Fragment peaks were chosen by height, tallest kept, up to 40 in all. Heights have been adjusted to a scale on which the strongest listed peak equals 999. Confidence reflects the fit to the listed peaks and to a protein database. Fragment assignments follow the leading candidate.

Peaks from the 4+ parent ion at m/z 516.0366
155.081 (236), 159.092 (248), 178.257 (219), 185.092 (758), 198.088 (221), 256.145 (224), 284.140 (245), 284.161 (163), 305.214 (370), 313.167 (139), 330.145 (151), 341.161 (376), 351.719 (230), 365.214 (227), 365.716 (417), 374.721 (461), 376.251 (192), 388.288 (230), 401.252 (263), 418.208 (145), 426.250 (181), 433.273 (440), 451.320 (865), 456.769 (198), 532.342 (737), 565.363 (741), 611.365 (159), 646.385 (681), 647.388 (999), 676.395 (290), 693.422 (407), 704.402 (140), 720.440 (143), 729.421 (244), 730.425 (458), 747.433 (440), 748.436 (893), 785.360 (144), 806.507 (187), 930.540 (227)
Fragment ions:
y1: 451.32
y2: 565.36
y3: 693.42
y4: 806.51
b4: 418.21
y3-17: 676.40
b3-17: 330.15
b8-17: 785.36
int GPW: 341.16
W immonium: 159.09
whole tag: 305.21
Best candidate: QFAAQANAIGPWIQNK[TMTpro], 90%
PTMs: a TMTpro tag on K16 | Calculated mass: 2060.1128 Da | Share of listed intensity explained: 28% | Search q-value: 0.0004 | Source protein: Alpha-actinin-2 (Actn2, Q9JI91) | Residues the ladder does not order: Q1-A4, Q5-W12

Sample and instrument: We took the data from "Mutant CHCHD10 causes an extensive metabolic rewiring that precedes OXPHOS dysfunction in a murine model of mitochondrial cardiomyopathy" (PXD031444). The analysed material came from Mus musculus. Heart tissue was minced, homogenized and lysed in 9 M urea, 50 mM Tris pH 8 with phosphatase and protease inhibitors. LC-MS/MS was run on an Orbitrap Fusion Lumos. Recorded for this sample: material: heart. The digestion used trypsin. Recorded with HCD fragmentation (instrument: Orbitrap Fusion Lumos).